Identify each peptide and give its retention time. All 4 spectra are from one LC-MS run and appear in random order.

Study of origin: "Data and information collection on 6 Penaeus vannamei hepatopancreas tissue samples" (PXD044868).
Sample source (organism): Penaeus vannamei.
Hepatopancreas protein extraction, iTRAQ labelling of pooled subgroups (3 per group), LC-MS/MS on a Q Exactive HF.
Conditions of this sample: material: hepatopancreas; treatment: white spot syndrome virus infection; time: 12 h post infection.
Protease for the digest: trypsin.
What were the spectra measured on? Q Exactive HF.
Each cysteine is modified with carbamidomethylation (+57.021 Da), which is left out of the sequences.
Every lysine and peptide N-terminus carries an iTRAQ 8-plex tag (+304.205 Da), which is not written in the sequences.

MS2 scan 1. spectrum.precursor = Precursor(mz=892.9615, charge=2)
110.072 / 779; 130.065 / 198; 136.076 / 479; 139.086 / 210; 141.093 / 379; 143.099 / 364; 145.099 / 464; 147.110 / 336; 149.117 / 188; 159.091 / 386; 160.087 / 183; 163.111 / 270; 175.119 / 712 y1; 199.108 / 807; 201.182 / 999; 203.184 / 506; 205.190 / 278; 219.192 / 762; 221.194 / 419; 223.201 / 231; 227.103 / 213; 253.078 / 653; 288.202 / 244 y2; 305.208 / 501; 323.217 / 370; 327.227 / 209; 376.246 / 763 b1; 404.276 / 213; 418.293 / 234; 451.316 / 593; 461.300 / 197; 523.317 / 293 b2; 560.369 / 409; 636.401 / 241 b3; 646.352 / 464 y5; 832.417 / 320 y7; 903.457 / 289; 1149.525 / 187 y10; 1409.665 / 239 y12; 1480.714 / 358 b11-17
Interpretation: AFLMAN[Deamidated]ADTQELR
Probability correct: 90%
Lower-ranked matches: none
Recorded at 46.6 min

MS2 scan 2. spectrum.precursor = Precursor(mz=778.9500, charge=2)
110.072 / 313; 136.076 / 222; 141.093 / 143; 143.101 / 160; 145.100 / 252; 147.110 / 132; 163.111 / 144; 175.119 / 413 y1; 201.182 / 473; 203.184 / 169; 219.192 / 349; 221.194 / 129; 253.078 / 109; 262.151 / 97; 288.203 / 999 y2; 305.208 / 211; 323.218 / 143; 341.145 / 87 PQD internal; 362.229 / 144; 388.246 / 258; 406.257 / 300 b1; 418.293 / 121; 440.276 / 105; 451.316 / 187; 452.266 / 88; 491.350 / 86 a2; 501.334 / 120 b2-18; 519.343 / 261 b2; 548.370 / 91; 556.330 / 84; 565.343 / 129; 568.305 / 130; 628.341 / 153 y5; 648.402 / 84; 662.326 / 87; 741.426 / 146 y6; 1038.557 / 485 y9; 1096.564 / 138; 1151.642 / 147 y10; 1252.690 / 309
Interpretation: TLPAELPQDLR
Probability correct: 99%
Lower-ranked matches: none
Recorded at 41.5 min

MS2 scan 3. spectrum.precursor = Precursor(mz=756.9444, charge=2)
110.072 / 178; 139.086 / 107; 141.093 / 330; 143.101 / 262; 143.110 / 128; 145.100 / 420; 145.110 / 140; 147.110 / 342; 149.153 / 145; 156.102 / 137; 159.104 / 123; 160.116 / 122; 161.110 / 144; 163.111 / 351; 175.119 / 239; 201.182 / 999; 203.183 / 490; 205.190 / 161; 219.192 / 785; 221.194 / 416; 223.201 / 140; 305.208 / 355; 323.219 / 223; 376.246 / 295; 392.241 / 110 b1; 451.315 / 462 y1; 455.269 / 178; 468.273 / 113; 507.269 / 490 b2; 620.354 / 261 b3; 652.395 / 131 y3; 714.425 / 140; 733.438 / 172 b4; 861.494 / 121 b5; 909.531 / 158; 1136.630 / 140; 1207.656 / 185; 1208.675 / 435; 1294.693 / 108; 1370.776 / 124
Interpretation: SDIIQNSK
Probability correct: 99%
Lower-ranked matches: none
Recorded at 27.6 min

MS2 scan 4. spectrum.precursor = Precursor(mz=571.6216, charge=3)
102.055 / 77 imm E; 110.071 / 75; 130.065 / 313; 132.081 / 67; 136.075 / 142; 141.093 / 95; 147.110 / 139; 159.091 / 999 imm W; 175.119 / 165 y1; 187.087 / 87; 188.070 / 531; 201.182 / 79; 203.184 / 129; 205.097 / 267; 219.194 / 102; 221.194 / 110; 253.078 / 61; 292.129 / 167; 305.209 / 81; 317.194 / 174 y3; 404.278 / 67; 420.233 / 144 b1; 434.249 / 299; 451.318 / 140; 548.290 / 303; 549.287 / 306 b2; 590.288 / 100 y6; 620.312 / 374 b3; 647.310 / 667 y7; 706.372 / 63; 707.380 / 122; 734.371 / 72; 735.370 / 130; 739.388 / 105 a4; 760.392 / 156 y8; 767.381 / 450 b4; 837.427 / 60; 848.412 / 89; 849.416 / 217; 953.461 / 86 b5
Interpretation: DEAFWIGGTDAAR
Probability correct: 99%
Lower-ranked matches: none
Recorded at 44.0 min